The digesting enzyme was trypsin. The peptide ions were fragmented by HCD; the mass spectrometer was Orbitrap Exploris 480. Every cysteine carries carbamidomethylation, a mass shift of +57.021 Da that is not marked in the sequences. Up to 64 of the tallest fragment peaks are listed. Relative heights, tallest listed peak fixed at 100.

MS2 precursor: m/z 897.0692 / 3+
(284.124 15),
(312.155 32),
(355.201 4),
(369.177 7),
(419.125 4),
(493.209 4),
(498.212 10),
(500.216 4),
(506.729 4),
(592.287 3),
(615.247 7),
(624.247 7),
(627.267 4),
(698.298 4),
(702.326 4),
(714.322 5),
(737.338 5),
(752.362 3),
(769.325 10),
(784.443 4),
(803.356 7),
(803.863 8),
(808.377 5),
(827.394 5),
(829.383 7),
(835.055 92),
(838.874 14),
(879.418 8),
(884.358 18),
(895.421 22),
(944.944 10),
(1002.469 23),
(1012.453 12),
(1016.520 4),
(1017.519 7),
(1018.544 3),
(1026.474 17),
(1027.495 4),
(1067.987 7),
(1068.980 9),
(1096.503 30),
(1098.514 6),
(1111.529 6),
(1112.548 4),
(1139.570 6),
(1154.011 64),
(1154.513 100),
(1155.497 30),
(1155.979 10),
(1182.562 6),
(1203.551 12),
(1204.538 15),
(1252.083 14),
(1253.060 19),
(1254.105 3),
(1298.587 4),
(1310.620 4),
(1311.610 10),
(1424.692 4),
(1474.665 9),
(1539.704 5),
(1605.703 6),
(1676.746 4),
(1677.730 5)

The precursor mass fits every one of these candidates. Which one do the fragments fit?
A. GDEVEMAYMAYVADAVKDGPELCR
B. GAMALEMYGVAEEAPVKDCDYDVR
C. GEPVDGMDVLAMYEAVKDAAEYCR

Answer: C
The number of matched b and y ions is 0 for A, 0 for B and 25 for C.

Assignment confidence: high
Assignments:
b3 284.12
int PVD 312.16
int PVDG 369.18
int DGMD 419.13
b5 498.21
int PVDGM 500.22
y8²⁺ 506.73
int PVDGMD 615.25
y4 627.27
y5 698.30
y6 769.33
y13²⁺ 803.36
y13²⁺ 13C 803.86
y22³⁺ 835.06
y14²⁺ 838.87
y7 884.36
y15²⁺ 895.42
y16²⁺ 944.94
y17²⁺ 1002.47
y8 1012.45
y18²⁺ 1067.99
b21²⁺ 1096.50
y9 1111.53
y20²⁺ 1154.01
y20²⁺ 13C 1154.51
y10 1182.56
y21²⁺ 1203.55
y22²⁺ 1252.08
y11 1311.61
y12 1474.67
y13 1605.70
y14 1676.75
b16 1677.73
Apparently also in the isolation window: AALDNGNIFAALMDACK [z=2] - y4 493.21, y5 624.25, y6 737.34, y7 808.38, y9 1026.47, y12 1310.62, y14 1539.70